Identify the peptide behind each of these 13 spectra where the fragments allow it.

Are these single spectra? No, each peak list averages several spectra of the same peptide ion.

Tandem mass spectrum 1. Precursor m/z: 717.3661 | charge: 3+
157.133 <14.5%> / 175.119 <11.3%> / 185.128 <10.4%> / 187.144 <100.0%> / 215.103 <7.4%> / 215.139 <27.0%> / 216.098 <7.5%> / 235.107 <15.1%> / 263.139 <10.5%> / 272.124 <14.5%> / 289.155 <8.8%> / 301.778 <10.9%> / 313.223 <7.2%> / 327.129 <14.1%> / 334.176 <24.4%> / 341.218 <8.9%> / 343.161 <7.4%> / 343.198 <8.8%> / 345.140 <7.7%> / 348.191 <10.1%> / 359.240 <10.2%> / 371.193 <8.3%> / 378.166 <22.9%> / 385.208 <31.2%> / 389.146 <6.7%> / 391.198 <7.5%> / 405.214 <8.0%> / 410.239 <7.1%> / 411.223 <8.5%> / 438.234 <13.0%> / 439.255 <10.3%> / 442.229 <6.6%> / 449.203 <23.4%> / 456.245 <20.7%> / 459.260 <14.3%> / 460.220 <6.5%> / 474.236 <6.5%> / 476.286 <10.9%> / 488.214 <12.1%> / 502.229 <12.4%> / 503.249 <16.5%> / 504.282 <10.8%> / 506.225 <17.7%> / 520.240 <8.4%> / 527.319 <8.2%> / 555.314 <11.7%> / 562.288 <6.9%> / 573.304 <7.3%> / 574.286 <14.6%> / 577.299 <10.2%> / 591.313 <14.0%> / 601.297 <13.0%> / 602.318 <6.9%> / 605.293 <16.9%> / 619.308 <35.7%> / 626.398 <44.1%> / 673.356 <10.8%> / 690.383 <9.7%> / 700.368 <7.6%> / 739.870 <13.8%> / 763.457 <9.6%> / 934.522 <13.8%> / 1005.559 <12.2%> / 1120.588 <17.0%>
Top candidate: TIENTLGDSVDAGNHPAVALR, 0.99
Monoisotopic mass: 2149.0764 Da | Cleavages seen: 10 of 20 | Source protein: Putative acyl-CoA thioester hydrolase YbhC (ybhC, P46130) | Species: Escherichia coli
Ion assignments:
175.119 y1
359.240 y3
626.398 y6
763.457 y7
439.255 y8^2
934.522 y9
1005.559 y10
1120.588 y11
739.870 y15^2
215.139 b2
187.144 a2
327.129 internal ENT-18
343.161 internal VDAG
345.140 internal ENT

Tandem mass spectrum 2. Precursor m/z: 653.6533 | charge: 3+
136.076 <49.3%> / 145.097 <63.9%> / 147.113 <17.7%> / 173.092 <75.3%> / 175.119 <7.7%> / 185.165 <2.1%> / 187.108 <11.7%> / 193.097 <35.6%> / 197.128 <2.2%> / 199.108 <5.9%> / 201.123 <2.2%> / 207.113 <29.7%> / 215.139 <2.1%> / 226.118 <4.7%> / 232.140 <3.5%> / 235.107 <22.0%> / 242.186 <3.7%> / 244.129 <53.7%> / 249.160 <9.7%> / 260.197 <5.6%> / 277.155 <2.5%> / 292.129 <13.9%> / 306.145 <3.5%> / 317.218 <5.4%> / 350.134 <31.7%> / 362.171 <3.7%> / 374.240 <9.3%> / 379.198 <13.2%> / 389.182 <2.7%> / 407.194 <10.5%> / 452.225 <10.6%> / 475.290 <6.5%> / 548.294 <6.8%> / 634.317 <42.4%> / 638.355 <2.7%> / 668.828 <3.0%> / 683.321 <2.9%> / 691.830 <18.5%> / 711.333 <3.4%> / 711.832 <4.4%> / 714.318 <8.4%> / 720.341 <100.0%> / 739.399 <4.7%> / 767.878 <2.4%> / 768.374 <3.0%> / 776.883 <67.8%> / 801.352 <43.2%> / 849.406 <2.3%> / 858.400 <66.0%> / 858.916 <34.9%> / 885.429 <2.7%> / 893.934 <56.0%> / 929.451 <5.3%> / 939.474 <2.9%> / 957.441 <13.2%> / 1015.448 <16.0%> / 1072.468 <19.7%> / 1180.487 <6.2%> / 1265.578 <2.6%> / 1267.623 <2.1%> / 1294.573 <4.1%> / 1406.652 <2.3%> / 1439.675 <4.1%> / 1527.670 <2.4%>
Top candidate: TAAYIGN[Deamidated]GDRAETYTGGLK, 0.99
Monoisotopic mass: 1957.9381 Da | Cleavages seen: 16 of 18 | Source protein: Outer membrane porin C (ompC, P06996) | Species: Escherichia coli
Ion assignments:
147.113 y1
260.197 y2
317.218 y3
374.240 y4
475.290 y5
638.355 y6
739.399 y7
939.474 y9
548.294 y10^2
1267.623 y12
634.317 y12^2
691.830 y13^2
1439.675 y14
720.341 y14^2
776.883 y15^2
893.934 y17^2
929.451 y18^2
173.092 b2
244.129 b3
407.194 b4
242.186 y2-18
683.321 y13-17^2
711.333 y14-18^2
711.832 y14-17^2
767.878 y15-18^2
768.374 y15-17^2
849.406 y16-18^2
226.118 b3-18
389.182 b4-18
145.097 a2
379.198 a4
207.113 internal AY-28
235.107 internal AY
249.160 internal YI-28
277.155 internal YI
306.145 internal AAY
136.076 imm(Y)

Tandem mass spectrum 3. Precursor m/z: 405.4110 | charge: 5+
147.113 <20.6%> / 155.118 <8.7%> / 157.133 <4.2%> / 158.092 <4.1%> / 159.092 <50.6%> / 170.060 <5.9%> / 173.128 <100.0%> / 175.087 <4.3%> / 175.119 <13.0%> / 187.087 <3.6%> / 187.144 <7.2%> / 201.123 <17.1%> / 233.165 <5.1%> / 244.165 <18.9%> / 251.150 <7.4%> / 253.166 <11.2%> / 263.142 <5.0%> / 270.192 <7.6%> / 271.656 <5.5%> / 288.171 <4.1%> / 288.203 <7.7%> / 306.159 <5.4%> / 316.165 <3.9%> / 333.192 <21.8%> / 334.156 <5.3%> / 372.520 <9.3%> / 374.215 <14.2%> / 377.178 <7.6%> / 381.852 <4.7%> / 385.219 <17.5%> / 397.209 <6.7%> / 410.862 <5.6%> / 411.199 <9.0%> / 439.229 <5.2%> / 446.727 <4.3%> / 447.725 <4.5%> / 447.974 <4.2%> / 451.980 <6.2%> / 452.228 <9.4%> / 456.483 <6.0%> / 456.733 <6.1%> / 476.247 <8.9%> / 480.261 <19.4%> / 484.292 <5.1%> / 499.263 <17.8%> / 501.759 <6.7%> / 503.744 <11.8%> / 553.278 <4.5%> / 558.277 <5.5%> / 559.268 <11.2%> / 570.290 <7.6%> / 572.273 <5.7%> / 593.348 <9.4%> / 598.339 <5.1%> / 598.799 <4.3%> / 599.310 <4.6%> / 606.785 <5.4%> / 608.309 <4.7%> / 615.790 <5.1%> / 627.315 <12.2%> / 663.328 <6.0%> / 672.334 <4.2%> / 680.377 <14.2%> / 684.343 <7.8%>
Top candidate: TVLRNN[Deamidated]AGGHANHSLFWK, 0.50 or TVLRN[Deamidated]NAGGHANHSLFWK, 0.45
The doubt is over which residue is modified.
Source protein: Superoxide dismutase [Mn] (sodA, P00448) | Species: Escherichia coli
Ion assignments (first sequence):
147.113 y1
333.192 y2
480.261 y3
593.348 y4
680.377 y5
501.759 y8^2
570.290 y9^2
598.799 y10^2
627.315 y11^2
608.309 y16^3
201.123 b2
672.334 b13^2
316.165 y2-17
173.128 a2
270.192 internal LR
306.159 internal FW-28
334.156 internal FW
452.228 internal NHSL
499.263 internal LRNN[Deamidated]
159.092 imm(W)
599.310 y10^2+i

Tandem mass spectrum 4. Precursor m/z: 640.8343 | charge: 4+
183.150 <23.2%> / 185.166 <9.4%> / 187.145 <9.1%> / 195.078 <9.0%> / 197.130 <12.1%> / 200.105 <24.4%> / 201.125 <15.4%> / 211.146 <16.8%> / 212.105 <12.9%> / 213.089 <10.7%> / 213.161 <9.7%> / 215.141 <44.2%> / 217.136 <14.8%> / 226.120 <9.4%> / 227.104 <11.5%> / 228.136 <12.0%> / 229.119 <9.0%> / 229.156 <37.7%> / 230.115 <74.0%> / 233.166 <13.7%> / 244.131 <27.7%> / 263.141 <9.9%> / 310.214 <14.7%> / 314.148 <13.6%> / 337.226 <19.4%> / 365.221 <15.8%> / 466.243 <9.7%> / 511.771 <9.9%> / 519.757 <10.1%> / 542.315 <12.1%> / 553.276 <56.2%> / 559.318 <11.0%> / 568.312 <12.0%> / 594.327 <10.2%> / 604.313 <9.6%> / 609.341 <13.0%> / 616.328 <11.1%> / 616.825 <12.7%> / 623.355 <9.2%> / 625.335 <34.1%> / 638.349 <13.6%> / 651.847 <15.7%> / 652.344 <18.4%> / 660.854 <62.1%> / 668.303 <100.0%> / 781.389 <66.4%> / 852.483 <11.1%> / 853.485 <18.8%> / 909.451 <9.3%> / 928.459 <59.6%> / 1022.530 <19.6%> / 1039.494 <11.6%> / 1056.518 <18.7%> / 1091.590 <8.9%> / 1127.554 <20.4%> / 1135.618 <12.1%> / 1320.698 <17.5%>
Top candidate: TQQTLEHALLNAIAQFIDSYQR, 0.99
Monoisotopic mass: 2559.3082 Da | Cleavages seen: 13 of 21 | Source protein: DNA-binding transcriptional dual regulator NagC (nagC, P0AF20) | Species: Escherichia coli
Ion assignments:
466.243 y3
553.276 y4
668.303 y5
781.389 y6
928.459 y7
1056.518 y8
1127.554 y9
230.115 b2
909.451 b8
1022.530 b9
511.771 b9^2
1135.618 b10
568.312 b10^2
625.335 b11^2
1320.698 b12
660.854 b12^2
1039.494 y8-17
519.757 y8-18^2
212.105 b2-18
213.089 b2-17
616.328 b11-18^2
616.825 b11-17^2
651.847 b12-18^2
652.344 b12-17^2
187.145 internal TL-28
197.130 internal TL-18
200.105 internal AQ
201.125 internal ID-28
215.141 internal TL
228.136 internal LN
229.119 internal ID

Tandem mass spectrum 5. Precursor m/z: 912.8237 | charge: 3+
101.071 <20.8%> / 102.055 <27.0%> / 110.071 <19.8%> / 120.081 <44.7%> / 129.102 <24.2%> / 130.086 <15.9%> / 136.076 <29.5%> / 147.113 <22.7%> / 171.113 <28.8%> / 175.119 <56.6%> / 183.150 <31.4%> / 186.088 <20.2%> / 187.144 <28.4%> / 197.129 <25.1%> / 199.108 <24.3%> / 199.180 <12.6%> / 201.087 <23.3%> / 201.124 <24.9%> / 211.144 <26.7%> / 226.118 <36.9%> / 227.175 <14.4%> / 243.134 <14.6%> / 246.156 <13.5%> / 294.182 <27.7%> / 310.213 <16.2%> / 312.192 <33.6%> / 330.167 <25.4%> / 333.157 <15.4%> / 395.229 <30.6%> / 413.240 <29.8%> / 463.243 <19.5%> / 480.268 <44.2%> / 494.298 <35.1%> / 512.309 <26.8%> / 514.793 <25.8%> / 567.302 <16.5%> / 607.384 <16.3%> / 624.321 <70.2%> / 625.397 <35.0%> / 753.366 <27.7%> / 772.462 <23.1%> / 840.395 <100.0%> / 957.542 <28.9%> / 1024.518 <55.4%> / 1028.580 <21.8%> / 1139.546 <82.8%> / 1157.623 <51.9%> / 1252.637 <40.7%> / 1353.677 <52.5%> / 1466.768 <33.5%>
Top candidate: TPLTVLFGQAEILTLDLASEGSPHAR, 0.95
Monoisotopic mass: 2735.4494 Da | Cleavages seen: 21 of 25 | Source protein: Sensor protein KdpD (kdpD, P21865) | Species: Escherichia coli
Ion assignments:
175.119 y1
246.156 y2
480.268 y4
567.302 y5
624.321 y6
753.366 y7
840.395 y8
1024.518 y10
1139.546 y11
1252.637 y12
1353.677 y13
1466.768 y14
199.108 b2
312.192 b3
413.240 b4
512.309 b5
625.397 b6
772.462 b7
957.542 b9
1028.580 b10
1157.623 b11
463.243 y4-17
294.182 b3-18
395.229 b4-18
494.298 b5-18
607.384 b6-18
171.113 a2
183.150 internal PL-28
186.088 internal GQ
199.180 internal IL-28
201.087 internal AE
201.124 internal TV
211.144 internal PL
227.175 internal IL
243.134 internal EI
330.167 internal TLD
333.157 internal FGQ
101.071 imm(Q)
102.055 imm(E)
110.071 imm(H)
120.081 imm(F)

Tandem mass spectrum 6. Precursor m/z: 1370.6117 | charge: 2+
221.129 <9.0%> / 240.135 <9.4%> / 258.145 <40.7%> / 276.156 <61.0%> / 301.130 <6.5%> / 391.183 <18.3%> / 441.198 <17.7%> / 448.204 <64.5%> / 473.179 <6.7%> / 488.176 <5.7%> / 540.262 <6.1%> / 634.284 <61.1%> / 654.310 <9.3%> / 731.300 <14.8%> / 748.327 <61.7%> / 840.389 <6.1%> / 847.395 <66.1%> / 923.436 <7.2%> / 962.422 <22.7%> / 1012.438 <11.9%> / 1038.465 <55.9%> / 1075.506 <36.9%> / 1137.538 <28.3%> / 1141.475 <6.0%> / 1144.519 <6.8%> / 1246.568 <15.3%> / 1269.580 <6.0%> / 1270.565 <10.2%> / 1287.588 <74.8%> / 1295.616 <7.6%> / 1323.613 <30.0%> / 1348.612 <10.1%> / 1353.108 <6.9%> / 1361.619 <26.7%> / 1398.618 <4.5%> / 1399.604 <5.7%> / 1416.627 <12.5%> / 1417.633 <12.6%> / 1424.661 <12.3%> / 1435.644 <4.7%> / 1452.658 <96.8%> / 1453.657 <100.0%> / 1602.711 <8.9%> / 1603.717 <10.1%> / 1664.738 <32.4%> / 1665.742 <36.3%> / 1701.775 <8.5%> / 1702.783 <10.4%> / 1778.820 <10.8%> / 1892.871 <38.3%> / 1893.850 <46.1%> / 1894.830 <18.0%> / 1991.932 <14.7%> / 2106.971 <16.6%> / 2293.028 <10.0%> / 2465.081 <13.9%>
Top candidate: TFGFGAGREDVWEPDLDVN[Deamidated]WGDEK, 0.99
Monoisotopic mass: 2739.2089 Da | Cleavages seen: 14 of 23 | Source protein: Catalase-peroxidase (katG, P13029) | Species: Escherichia coli
Ion assignments:
276.156 y2
391.183 y3
448.204 y4
634.284 y5
1417.633 y12
1603.717 y13
1702.783 y14
1144.519 y20^2
1246.568 y22^2
923.436 b9
1038.465 b10
1137.538 b11
1323.613 b12
1452.658 b13
1664.738 b15
1892.871 b17
1991.932 b18
2106.971 b19
2293.028 b20
2465.081 b22
258.145 y2-18
731.300 y6-18
1270.565 y11-18
1399.604 y12-18
1435.644 b13-17
221.129 a2
1295.616 a12
1424.661 a13
1361.619 precursor-18^2
441.198 internal PDLD
488.176 internal WGDE
540.262 internal PDLDV
1453.657 b13+i
1665.742 b15+i
1893.850 b17+i
1894.830 b17+2i

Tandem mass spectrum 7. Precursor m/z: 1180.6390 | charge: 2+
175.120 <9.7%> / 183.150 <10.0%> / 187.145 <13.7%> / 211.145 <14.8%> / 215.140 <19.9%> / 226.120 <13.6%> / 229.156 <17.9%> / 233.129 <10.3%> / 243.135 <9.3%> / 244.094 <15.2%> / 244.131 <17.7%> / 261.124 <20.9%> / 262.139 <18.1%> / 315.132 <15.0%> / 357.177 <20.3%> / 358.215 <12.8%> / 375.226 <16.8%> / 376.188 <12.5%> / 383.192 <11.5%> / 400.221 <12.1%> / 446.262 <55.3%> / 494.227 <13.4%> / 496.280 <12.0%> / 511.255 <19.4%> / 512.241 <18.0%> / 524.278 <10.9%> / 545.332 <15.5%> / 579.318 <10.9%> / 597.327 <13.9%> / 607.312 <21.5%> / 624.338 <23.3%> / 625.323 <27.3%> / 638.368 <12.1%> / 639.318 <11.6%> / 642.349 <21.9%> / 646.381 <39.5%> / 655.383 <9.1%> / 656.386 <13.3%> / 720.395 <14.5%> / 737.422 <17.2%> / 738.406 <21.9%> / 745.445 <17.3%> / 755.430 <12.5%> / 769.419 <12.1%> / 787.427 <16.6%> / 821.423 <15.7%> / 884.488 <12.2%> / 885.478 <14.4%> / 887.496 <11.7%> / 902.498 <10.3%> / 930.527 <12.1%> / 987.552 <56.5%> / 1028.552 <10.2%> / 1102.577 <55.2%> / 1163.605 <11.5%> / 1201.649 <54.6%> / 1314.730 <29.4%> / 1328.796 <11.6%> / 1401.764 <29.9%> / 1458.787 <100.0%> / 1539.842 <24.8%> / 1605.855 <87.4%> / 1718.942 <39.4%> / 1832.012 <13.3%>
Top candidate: TLANELLFGSLVDGGQVTVALDK, 0.99
Monoisotopic mass: 2359.2635 Da | Cleavages seen: 18 of 22
Ion assignments:
262.139 y2
375.226 y3
446.262 y4
545.332 y5
646.381 y6
745.445 y7
930.527 y9
987.552 y10
1102.577 y11
1201.649 y12
1314.730 y13
1401.764 y14
1458.787 y15
1605.855 y16
1718.942 y17
1832.012 y18
215.140 b2
400.221 b4
642.349 b6
755.430 b7
902.498 b8
244.131 y2-18
383.192 b4-17
511.255 b5-18
512.241 b5-17
624.338 b6-18
625.323 b6-17
737.422 b7-18
738.406 b7-17
884.488 b8-18
885.478 b8-17
1028.552 b10-18
187.145 a2
243.135 internal EL
244.094 internal NE
315.132 internal ANE
357.177 internal NEL

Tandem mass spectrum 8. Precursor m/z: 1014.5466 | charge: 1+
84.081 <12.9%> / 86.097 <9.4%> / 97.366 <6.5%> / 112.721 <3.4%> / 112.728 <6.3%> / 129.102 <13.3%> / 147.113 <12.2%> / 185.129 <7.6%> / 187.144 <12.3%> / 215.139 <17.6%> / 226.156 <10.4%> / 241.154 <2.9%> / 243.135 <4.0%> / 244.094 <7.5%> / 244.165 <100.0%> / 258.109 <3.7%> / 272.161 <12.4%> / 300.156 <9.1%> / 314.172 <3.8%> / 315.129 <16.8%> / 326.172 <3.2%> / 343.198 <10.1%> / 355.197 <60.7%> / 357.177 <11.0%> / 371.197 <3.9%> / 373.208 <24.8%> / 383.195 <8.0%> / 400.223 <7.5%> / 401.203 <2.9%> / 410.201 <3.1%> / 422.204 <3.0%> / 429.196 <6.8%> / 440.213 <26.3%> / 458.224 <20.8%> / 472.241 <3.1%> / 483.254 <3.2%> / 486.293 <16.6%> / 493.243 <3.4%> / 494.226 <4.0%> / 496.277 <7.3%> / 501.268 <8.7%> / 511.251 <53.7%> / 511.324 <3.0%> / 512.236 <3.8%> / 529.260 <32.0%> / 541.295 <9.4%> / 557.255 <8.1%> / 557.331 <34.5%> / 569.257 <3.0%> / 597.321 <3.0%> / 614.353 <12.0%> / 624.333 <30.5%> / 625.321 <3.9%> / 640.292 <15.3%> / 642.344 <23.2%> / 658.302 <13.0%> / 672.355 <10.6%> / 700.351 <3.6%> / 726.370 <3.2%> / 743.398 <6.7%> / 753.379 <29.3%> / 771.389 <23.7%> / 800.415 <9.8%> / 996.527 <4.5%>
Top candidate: TLGADALEPK, 0.99
Monoisotopic mass: 1013.5393 Da | Cleavages seen: 8 of 9 | Source protein: Energy-dependent translational throttle protein EttA (ettA, P0A9W3) | Species: Escherichia coli
Ion assignments:
147.113 y1
244.165 y2
373.208 y3
486.293 y4
557.331 y5
672.355 y6
743.398 y7
800.415 y8
215.139 b2
272.161 b3
343.198 b4
458.224 b5
529.260 b6
642.344 b7
771.389 b8
129.102 y1-18
226.156 y2-18
355.197 y3-18
726.370 y7-17
440.213 b5-18
511.251 b6-18
624.333 b7-18
753.379 b8-18
187.144 a2
501.268 a6
614.353 a7
185.129 internal AL
243.135 internal LE
244.094 internal GAD
258.109 internal ADA
300.156 internal DAL
314.172 internal ALE
315.129 internal GADA
357.177 internal LGAD
371.197 internal ADAL
429.196 internal DALE
84.081 imm(K-17)
86.097 imm(L/I)

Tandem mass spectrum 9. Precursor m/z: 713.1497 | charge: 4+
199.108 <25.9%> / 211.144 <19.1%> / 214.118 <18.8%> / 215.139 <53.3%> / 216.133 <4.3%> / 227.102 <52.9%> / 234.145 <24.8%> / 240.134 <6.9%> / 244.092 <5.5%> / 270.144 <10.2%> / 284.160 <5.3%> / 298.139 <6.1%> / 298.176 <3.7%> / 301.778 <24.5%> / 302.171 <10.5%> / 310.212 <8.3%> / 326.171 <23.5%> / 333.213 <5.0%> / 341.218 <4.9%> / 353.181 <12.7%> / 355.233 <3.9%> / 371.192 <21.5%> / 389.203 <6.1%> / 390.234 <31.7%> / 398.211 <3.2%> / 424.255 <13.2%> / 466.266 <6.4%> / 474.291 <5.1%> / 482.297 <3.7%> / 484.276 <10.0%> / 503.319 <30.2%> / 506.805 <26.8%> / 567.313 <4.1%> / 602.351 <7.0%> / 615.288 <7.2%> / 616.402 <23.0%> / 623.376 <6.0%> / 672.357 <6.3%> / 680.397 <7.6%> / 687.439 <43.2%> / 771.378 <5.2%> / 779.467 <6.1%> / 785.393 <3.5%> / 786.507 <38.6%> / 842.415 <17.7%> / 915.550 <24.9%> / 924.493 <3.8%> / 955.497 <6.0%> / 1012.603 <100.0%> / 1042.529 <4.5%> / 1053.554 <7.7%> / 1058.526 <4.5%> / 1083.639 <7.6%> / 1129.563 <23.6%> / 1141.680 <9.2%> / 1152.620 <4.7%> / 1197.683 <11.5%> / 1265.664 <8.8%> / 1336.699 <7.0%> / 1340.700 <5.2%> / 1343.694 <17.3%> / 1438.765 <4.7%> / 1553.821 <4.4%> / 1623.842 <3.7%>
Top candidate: TISSIGGLGTTHFAPIVNAPEVAILGVSK, 0.99
Monoisotopic mass: 2848.5698 Da | Cleavages seen: 16 of 28 | Source protein: Dihydrolipoyllysine-residue acetyltransferase component of pyruvate dehydrogenase complex (aceF, P06959) | Species: Escherichia coli
Ion assignments:
234.145 y2
333.213 y3
390.234 y4
503.319 y5
616.402 y6
687.439 y7
786.507 y8
915.550 y9
1012.603 y10
506.805 y10^2
1083.639 y11
1197.683 y12
215.139 b2
302.171 b3
389.203 b4
1343.694 b14
672.357 b14^2
1553.821 b16
216.133 y2-18
284.160 b3-18
371.192 b4-18
484.276 b5-18
199.108 internal PE-28
211.144 internal PI
214.118 internal VN
227.102 internal PE
298.139 internal APE
310.212 internal PIV
326.171 internal PEV
341.218 internal IGGL
355.233 internal AILG
424.255 internal PIVN
623.376 internal PEVAIL

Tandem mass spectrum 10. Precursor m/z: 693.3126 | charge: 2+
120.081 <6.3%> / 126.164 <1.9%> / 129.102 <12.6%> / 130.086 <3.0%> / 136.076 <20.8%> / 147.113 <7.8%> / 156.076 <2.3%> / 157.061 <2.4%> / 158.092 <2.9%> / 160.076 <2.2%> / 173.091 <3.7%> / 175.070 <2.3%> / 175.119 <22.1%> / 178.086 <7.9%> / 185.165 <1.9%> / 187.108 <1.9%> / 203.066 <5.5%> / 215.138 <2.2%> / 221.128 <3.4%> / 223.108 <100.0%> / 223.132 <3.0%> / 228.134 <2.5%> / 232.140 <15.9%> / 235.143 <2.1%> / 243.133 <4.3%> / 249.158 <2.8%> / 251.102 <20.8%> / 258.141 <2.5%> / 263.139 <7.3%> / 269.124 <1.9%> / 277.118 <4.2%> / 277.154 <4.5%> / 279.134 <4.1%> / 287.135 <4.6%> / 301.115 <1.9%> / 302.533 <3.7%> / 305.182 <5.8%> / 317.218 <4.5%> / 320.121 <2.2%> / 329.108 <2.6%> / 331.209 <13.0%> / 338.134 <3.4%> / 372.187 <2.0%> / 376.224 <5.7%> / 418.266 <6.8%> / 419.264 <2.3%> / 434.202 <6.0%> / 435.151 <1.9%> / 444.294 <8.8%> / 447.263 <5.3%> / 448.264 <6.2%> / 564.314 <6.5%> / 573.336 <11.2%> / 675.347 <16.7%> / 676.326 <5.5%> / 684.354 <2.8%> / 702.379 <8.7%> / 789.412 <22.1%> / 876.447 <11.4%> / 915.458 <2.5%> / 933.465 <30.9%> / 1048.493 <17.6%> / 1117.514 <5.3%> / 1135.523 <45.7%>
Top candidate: SYSDGSSEEIVGR, 0.99
Monoisotopic mass: 1384.6107 Da | Cleavages seen: 11 of 12 | Source protein: 1-deoxyxylulose-5-phosphate synthase YajO (yajO, P77735) | Species: Escherichia coli
Ion assignments:
175.119 y1
232.140 y2
331.209 y3
444.294 y4
573.336 y5
702.379 y6
789.412 y7
876.447 y8
933.465 y9
1048.493 y10
1135.523 y11
251.102 b2
338.134 b3
158.092 y1-17
915.458 y9-18
1117.514 y11-18
320.121 b3-18
435.151 b4-18
223.108 a2
157.061 internal SS-18
175.070 internal SS
203.066 internal SD
215.138 internal EI-28
243.133 internal EI
136.076 imm(Y)

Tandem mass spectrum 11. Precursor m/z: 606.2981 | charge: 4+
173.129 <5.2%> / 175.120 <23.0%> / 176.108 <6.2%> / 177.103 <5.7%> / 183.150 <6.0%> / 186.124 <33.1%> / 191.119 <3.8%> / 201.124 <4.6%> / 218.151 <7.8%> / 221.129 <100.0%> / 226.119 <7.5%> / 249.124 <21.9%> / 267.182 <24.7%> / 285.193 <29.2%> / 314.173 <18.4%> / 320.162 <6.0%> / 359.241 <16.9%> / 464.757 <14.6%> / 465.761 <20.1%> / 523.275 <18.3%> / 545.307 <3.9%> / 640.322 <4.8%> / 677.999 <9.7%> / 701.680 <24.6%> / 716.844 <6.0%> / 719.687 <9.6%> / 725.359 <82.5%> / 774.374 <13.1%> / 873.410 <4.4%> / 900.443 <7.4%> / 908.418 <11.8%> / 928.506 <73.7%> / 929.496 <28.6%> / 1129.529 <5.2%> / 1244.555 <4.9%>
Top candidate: TFAANTIRDNGTDDQTRADIAR, 0.90
Monoisotopic mass: 2421.1633 Da | Cleavages seen: 9 of 21 | Source protein: tRNA N6-adenosine threonylcarbamoyltransferase (tsaD, P05852) | Species: Escherichia coli
Ion assignments:
175.120 y1
359.241 y3
545.307 y5
465.761 y8^2
523.275 y9^2
716.844 y13^2
677.999 y18^3
701.680 y19^3
725.359 y20^3
249.124 b2
320.162 b3
900.443 y16-17^2
221.129 a2

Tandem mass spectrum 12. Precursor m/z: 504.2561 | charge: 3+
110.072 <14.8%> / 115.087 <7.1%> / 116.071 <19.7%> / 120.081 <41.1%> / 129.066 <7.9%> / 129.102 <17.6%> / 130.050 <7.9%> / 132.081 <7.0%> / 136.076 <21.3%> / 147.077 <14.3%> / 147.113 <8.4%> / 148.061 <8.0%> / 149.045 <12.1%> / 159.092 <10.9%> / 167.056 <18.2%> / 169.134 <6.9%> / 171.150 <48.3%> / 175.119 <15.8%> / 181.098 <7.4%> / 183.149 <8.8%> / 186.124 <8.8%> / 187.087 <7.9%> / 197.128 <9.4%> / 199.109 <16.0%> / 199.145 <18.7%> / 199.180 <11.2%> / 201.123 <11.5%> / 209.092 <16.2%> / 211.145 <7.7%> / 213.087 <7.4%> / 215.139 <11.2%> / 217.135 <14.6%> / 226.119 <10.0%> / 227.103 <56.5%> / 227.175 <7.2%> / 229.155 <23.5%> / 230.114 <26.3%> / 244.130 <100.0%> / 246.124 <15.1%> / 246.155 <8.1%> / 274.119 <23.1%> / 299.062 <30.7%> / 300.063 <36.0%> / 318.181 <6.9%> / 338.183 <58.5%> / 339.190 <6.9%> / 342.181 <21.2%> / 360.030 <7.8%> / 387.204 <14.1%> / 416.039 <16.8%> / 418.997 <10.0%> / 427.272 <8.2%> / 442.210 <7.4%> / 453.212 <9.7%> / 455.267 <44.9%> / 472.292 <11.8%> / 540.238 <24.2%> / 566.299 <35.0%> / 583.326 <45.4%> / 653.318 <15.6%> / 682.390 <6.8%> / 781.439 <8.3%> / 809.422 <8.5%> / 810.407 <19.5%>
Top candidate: SWLLETQISDYR, 0.99
Monoisotopic mass: 1509.7464 Da | Cleavages seen: 7 of 11
Ion assignments:
175.119 y1
338.183 y2
453.212 y3
227.103 y3^2
540.238 y4
653.318 y5
274.119 b2
387.204 b3
246.124 a2
136.076 imm(Y)
159.092 imm(W)
339.190 y2+i

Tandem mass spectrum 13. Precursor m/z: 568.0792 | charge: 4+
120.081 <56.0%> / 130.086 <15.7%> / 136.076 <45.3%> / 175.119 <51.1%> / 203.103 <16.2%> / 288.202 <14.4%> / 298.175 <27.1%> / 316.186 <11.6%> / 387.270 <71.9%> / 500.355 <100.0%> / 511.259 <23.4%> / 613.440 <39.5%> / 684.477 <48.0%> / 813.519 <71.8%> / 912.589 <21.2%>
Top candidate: TTLLMATGQQAGALVEALLVLR, 0.90
Monoisotopic mass: 2268.2875 Da | Cleavages seen: 10 of 21 | Source protein: Bifunctional chorismate mutase/prephenate dehydratase (pheA, P0A9J8) | Species: Escherichia coli
Ion assignments:
175.119 y1
288.202 y2
387.270 y3
500.355 y4
613.440 y5
684.477 y6
813.519 y7
912.589 y8
203.103 b2
316.186 b3
298.175 b3-18

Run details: Sample origin: Escherichia coli. Precursor fragmentation: HCD.